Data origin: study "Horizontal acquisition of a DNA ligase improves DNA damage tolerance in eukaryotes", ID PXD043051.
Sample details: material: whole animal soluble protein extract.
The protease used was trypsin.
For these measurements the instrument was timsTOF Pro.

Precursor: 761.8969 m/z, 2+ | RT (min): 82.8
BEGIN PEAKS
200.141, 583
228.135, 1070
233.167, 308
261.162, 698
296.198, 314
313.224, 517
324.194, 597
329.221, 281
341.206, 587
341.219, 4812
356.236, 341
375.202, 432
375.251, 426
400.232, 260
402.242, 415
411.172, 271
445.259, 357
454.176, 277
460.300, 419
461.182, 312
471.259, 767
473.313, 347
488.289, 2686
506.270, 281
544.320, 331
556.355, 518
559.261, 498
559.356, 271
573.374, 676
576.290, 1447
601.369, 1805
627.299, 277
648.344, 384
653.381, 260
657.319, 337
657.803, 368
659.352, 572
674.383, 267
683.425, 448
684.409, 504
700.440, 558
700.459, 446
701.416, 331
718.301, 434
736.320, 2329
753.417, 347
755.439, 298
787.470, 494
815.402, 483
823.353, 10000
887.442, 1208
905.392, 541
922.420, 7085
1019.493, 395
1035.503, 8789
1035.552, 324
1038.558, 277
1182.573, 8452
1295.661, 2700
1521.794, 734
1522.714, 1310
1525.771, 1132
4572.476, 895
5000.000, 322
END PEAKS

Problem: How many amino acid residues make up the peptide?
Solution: 12 residues long.

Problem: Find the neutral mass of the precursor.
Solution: The calculation (m/z − 1.00728) × 2 returns 1521.779 Da.

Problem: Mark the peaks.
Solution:
823.353 y6
1035.503 y8
1182.573 y9
922.420 y7
341.219 b3
1295.661 y10
488.289 b4
736.320 y5
601.369 b5
576.290 y4
228.135 b2
471.259 b4-NH3
261.162 int LF
573.374 a5
324.194 b3-NH3
200.141 a2
700.440 b6
905.392 y7-NH3
313.224 a3
559.261 y4-NH3
787.470 b7
473.313 int LFLV
461.182 int VSC[+57.0215]N
233.167 int LF-CO

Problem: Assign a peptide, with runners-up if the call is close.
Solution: NLLFLVSC[+57.0215]NWTR - high

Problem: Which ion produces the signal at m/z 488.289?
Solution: m/z 488.289 = b4; the first 4 residues (NLLF), charge 1+.

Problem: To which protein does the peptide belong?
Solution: Protein-lysine N-methyltransferase XAT740_LOCUS48688 (XAT740_LOCUS48688, A0A816BJT1, Adineta ricciae), residues 276 to 287 (shared; other genes: 5).